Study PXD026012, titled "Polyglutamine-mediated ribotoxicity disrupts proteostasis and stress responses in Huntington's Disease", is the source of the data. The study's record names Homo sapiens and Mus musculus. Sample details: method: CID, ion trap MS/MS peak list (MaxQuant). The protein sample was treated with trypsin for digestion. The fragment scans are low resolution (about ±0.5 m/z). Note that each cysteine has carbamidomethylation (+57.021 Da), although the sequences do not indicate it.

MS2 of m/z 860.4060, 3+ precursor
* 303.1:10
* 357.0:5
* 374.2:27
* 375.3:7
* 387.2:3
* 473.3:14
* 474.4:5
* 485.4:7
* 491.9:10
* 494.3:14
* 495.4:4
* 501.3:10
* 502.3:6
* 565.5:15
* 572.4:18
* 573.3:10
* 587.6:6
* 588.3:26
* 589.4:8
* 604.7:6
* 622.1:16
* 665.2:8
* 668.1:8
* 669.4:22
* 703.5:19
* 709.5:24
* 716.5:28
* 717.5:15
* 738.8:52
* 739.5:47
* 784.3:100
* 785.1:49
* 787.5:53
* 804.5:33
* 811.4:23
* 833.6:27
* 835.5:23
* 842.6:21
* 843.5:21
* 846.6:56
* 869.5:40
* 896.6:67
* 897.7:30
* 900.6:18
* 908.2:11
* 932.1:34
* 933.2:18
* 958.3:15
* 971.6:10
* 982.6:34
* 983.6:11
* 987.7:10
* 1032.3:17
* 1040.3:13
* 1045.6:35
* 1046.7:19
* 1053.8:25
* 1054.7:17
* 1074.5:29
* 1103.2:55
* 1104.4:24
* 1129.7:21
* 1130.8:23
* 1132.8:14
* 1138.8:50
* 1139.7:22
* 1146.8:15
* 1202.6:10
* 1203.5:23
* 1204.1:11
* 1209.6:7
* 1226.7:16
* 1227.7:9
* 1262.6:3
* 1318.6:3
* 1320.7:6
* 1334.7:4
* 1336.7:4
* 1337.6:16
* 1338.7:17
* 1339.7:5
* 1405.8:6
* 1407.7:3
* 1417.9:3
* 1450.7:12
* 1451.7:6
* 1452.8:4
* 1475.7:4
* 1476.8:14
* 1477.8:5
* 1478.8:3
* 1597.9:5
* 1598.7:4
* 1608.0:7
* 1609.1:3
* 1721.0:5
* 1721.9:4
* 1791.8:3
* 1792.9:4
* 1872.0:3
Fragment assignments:
- y3 +VIR, 387.2
- y4 +N, 501.3
- y5 +A, 572.4
- y6 +H, 709.5
- y7 +C, 869.5
- y8 +I, 982.6
- y8(2+), 491.9
- y9 +F, 1129.7
- y9(2+), 565.5
- y10(2+) +I, 622.1
- y13(2+) +SYE, 811.4
- y19(3+), 784.3
- b7, 843.5
- b8 +D, 958.3
- b9 +S, 1045.6
- b10(2+) +Y, 604.7
- b11 +E, 1337.6
- b11(2+), 669.4
- b12 +I, 1450.7
- b13 +F, 1597.9
- b17(2+), 1040.3
- b19(2+) +NV, 1146.8
- b20(2+) +I, 1203.5
- y8 iso1, 983.6
- b9 iso1, 1046.7
- b12 iso1, 1451.7
- b13 iso1, 1598.7
Best match: (+43.01)-ADARQEEDSYEIFICHANVIR
How sure: 60%
Not ruled out: none in contention